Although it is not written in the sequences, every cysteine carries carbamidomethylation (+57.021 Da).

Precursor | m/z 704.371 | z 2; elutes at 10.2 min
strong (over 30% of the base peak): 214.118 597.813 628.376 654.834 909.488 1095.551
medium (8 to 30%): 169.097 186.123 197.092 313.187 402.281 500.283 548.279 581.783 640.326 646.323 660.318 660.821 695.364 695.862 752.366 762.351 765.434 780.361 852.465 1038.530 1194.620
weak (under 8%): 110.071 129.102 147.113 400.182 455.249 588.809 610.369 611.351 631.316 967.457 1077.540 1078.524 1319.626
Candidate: VNVGEGSHPERVK
Estimated confidence: 99%
Next best: none
Formula: C59H98N20O20
Theoretical neutral mass: 1406.7266 Da
Backbone bonds with an ion: 11 of 12
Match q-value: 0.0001
Fragment ions: 110.071 = immonium H | 129.102 = y(1)-H2O | 147.113 = y(1) | 186.123 = a(2) | 197.092 = b(2)-NH3 | 214.118 = b(2) | 313.187 = b(3) | 400.182 = NVGE internal | 402.281 = y(3) | 455.249 = y(8)²⁺ | 548.279 = y(10)²⁺ | 581.783 = b(11)²⁺ | 588.809 = y(11)-H2O²⁺ | 597.813 = y(11)²⁺ | 610.369 = y(5)-H2O | 611.351 = y(5)-NH3 | 628.376 = y(5) | 631.316 = b(12)²⁺ | 646.323 = y(12)-NH3²⁺ | 654.834 = y(12)²⁺ | 695.364 = precursor-H2O²⁺ | 695.862 = precursor-NH3²⁺ | 752.366 = a(8) | 762.351 = b(8)-H2O | 765.434 = y(6) | 780.361 = b(8) | 852.465 = y(7) | 909.488 = y(8) | 1038.530 = y(9) | 1077.540 = y(10)-H2O | 1078.524 = y(10)-NH3 | 1095.551 = y(10) | 1194.620 = y(11)

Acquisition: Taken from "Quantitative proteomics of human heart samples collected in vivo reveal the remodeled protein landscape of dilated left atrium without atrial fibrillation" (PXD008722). Taxon: Homo sapiens. The sample: material: right atrium biopsy; clinical group: mitral valve regurgitation; fraction: 3. Protease for the digest: trypsin. Mass spectrometer: Q Exactive. Fragmentation method: HCD.